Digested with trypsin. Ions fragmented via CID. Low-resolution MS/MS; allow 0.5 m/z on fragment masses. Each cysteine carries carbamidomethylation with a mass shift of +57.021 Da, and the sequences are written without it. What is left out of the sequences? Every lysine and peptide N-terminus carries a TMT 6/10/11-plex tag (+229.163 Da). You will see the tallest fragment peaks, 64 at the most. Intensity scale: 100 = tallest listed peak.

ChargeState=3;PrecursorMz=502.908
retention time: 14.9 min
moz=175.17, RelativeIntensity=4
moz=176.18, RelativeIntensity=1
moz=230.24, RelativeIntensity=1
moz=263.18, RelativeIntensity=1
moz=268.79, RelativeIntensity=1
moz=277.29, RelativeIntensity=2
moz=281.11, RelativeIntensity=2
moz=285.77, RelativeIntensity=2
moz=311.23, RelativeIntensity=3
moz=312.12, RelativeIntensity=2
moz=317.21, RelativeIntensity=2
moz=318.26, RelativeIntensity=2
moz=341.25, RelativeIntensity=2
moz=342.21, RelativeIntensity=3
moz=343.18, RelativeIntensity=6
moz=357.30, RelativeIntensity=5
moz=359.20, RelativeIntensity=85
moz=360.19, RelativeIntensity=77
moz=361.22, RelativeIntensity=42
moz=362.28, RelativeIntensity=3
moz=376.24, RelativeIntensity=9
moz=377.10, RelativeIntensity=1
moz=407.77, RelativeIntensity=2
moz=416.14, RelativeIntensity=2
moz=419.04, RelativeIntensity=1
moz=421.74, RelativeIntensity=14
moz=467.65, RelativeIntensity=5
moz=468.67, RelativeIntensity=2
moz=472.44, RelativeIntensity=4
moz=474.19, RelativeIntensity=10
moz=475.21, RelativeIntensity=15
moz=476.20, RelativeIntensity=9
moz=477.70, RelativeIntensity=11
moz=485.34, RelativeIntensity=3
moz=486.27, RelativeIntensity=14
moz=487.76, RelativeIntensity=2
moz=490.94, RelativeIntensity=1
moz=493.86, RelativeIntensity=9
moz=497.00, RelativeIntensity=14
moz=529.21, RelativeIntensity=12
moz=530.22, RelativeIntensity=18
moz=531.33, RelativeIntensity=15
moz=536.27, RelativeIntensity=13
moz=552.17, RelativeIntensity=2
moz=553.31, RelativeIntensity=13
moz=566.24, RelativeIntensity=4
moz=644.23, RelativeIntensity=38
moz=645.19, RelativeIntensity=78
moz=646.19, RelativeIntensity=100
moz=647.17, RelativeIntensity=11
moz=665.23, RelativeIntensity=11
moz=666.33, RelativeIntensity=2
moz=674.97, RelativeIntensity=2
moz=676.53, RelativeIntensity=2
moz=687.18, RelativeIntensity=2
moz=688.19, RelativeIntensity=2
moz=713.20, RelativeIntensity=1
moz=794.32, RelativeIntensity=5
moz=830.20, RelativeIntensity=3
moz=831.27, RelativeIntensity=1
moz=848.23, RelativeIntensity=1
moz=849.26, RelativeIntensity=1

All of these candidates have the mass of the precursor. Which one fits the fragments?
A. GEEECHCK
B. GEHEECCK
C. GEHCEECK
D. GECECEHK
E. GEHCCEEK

C, i.e. GEHCEECK.

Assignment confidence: 0.99
Peak assignments: 376.24 (y1) | 536.27 (y2) | 665.23 (y3) | 794.32 (y4) | 477.70 (y5++) | 416.14 (b2) | 553.31 (b3) | 277.29 (b3++) | 357.30 (b4++) | 421.74 (b5++) | 486.27 (b6++) | 566.24 (b7++) | 497.00 (precursor-H2O+++) | 377.10 (y1 isotope) | 666.33 (y3 isotope)